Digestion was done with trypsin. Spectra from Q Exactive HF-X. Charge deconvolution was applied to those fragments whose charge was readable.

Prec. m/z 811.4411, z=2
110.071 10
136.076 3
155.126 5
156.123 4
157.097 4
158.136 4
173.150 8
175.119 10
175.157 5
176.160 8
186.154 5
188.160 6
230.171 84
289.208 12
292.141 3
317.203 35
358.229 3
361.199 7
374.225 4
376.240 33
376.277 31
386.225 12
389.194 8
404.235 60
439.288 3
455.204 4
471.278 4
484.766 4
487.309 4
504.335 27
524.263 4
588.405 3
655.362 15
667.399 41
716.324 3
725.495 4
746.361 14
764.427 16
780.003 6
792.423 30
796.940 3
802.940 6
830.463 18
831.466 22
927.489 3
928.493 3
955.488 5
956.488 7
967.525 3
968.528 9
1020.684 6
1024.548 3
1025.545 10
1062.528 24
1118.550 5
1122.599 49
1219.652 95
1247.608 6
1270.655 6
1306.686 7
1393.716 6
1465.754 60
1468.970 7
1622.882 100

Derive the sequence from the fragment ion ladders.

With m/z 811.4411 and charge 2+, the precursor has a neutral mass of 1620.868 Da.

y ions in order from the C-terminus, measured from water plus a proton (19.018):
y1 376.277: +357.259 = K(+229.16)
y2 504.335: +128.058 = Q
y3 667.399: +163.064 = Y
y4 830.463: +163.064 = Y
y5 967.525: +137.062 = H
y6 1024.548: +57.023 = G
Whole peptide (MH+) minus the last y ion: 597.33 = a stretch of undetermined residues

b series (read from the N-terminus; start 1.007, a proton):
b1 317.203: +316.196 = S with the terminal +229.16
b2 404.235: +87.032 = S
b 655.362: +251.127 = a stretch of undetermined residues
b 792.423: +137.061 = H
b 955.488: +163.065 = Y
b 1118.550: +163.062 = Y
How far from the last b ion to MH+ minus water? 485.31 = a gap that could be K(+229.16) + Q

Joining the ladders at b 404.235 and y 1024.548: 194.10 = a gap that could be G + H, or P + P

Sequence with mass gaps: [TMT6plex]-SS(194.10 Da)GHYYQK[TMT6plex].

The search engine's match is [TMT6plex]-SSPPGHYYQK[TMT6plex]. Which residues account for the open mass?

194.10 = PP (calculated 194.106)
The peptide's calculated mass is 1620.867 Da.

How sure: secure
Identified fragments: 110.071 = immonium H, 136.076 = immonium Y, 230.171 = intact tag, 289.208 = a1, 292.141 = int(PGH), 317.203 = b1, 376.240 = a2, 376.277 = y1, 386.225 = b2-18, 389.194 = int(PPGH), 404.235 = b2, 455.204 = int(PGHY), 487.309 = y2-17, 504.335 = y2, 655.362 = b5, 667.399 = y3, 764.427 = a6, 792.423 = b6, 830.463 = y4, 927.489 = a7, 928.493 = a7+i, 955.488 = b7, 967.525 = y5, 1024.548 = y6, 1118.550 = b8